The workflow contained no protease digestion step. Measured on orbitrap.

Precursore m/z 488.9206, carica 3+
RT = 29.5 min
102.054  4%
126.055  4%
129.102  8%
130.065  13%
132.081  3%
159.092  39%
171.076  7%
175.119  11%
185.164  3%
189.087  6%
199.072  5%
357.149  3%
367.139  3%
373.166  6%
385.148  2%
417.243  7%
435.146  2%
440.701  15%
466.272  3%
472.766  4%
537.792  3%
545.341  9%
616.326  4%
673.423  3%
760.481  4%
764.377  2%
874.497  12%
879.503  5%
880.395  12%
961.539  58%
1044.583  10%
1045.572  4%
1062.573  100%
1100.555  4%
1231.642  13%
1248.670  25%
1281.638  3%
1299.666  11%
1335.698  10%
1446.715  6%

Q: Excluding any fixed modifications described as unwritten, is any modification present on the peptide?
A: Modifications to report: none.

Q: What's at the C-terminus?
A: Arginine, i.e. R.

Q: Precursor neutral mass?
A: Applying (m/z − 1.00728) × 3 yields 1463.740 Da.

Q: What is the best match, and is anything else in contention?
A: ESWTSNSKKLER 0.99

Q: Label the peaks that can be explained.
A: 1062.573 (y9+), 961.539 (y8+), 159.092 (Imm-W), 1248.670 (y10+), 1231.642 (y10-NH3+), 874.497 (y7+), 175.119 (y1+), 1335.698 (y11+), 1044.583 (y9-H2O+), 545.341 (y4+), 417.243 (y3+), 189.087 (a2+), 199.072 (b2-H2O+), 760.481 (y6+), 472.766 (y8-NH3++), 102.054 (a1+), 616.326 (y10-NH3++), 1045.572 (y9-NH3+), 673.423 (y5+), 385.148 (b3-H2O+)

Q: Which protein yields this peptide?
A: DNA-directed primase/polymerase protein (PRIMPOL, Q96LW4), residues 241 to 252.

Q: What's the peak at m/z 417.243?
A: It is y3+ at m/z 417.243: the last 3 residues (LER), charge 1+.

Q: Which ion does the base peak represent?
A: The peak at m/z 1062.573 is assigned to y9+, which represents the last 9 residues (TSNSKKLER), charge 1+.